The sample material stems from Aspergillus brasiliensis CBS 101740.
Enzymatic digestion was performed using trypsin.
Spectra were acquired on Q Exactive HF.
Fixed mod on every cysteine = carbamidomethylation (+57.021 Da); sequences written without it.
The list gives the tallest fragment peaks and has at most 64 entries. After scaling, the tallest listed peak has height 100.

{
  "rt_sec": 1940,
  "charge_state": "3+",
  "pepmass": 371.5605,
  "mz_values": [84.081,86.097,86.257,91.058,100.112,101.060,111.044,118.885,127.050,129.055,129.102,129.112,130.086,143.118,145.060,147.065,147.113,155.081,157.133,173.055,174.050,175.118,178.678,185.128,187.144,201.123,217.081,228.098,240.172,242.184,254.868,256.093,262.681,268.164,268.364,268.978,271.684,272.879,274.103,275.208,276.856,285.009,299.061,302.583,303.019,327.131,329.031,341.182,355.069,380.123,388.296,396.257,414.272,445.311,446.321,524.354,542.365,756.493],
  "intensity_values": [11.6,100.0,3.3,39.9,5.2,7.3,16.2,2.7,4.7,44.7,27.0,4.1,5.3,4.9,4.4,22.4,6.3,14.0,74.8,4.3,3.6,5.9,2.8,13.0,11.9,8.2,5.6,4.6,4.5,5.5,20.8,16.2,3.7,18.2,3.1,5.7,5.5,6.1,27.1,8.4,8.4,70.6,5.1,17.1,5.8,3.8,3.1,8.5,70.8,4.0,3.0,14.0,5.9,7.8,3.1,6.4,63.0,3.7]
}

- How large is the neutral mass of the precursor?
  Subtract 1.00728 from the m/z and multiply the result by 3: 1111.660 Da.

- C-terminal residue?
  K, lysine.

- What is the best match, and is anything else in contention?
  #1 AIGDTLPGLKK (99%)

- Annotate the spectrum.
  immonium K-NH3: 84.081
immonium L/I: 86.097
y1-H2O: 129.102
y1-NH3: 130.086
y1: 147.113
a2: 157.133
b2: 185.128
int. GDT-H2O: 256.093
int. LPG: 268.164
y5++: 271.684
int. GDT: 274.103
y2: 275.208
y3: 388.296
int. PGLK: 396.257
y4: 445.311
y5: 542.365
y7: 756.493

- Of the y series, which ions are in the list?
  y1, y2, y3, y4, y5 and y7.

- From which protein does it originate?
  Uncharacterized protein (ASPBRDRAFT_193969, A0A1L9UUE7), residues 1277 to 1287.